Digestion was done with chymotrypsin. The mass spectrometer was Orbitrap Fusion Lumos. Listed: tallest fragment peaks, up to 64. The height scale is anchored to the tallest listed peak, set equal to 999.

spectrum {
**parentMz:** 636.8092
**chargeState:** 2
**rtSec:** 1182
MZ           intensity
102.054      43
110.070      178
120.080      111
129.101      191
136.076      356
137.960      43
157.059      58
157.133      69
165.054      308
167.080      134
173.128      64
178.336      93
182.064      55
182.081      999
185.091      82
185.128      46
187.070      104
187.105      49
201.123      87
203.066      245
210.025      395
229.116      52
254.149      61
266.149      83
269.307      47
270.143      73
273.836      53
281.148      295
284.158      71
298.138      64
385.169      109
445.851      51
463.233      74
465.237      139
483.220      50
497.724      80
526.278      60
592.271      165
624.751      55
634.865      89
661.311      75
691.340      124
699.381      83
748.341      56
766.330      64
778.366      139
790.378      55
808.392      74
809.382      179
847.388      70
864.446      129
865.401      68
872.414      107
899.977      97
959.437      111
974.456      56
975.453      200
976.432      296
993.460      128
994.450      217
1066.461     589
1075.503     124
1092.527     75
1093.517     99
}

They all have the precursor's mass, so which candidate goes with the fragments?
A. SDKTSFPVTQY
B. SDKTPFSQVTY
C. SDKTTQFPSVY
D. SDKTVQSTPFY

C; SDKTTQFPSVY. For the b and y ions, the match counts are 2 for A, 2 for B, 6 for C and 2 for D.

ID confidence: confident, 99%
Peak annotations: y1 182.081, y2 281.148, y4 465.237, b2 203.066, b6 661.311, b7 808.392, b7-H2O 790.378, b9-H2O 974.456, b9-NH3 975.453, internal PSV-H2O 266.149, internal PSV 284.158, imm(F) 120.080, imm(Y) 136.076